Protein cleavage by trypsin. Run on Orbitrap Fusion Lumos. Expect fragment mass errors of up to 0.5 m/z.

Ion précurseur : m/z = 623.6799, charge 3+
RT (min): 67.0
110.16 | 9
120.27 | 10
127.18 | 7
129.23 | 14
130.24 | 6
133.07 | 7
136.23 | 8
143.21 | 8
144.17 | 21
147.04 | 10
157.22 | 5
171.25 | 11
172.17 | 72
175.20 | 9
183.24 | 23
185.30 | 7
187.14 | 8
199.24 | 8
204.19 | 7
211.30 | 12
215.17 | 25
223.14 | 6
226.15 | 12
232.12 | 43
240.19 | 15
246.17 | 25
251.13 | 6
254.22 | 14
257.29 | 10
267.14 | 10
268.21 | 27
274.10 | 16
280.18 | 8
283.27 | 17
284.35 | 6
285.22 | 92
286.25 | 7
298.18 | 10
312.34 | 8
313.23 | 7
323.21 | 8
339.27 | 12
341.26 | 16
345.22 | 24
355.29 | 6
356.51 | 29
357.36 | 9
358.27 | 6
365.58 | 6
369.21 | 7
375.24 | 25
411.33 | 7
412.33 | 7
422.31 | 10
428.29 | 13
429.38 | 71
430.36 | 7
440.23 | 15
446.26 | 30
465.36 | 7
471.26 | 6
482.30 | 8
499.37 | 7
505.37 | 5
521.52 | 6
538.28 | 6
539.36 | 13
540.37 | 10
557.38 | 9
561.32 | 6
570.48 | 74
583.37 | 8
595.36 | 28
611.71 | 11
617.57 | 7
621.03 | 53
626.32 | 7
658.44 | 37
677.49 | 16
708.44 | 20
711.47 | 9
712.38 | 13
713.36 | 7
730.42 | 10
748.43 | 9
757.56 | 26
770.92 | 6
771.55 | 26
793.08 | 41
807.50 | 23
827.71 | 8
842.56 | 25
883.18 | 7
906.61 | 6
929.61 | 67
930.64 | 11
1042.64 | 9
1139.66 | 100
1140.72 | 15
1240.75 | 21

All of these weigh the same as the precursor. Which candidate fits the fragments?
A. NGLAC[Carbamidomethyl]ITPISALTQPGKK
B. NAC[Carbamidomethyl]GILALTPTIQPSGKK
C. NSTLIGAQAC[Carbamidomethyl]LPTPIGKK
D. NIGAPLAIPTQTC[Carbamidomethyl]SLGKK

A = NGLAC[Carbamidomethyl]ITPISALTQPGKK. Matched fragment ions of the b and y series: 23 for A, 7 for B, 2 for C and 8 for D.

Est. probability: 99%
Assignments: 147.04 (y1+), 429.38 (y4+), 215.17 (y4++), 557.38 (y5+), 658.44 (y6+), 771.55 (y7+), 842.56 (y8+), 929.61 (y9+), 465.36 (y9++), 1042.64 (y10+), 1139.66 (y11+), 570.48 (y11++), 1240.75 (y12+), 621.03 (y12++), 677.49 (y13++), 757.56 (y14++), 793.08 (y15++), 172.17 (b2+), 285.22 (b3+), 730.42 (b7+), 411.33 (y4-H2O+), 412.33 (y4-NH3+), 539.36 (y5-H2O+), 267.14 (b3-H2O+), 268.21 (b3-NH3+), 339.27 (b4-NH3+), 712.38 (b7-H2O+), 144.17 (a2+), 257.29 (y2-H2O+ or a3+), 430.36 (y4+ isotope), 930.64 (y9+ isotope), 1140.72 (y11+ isotope)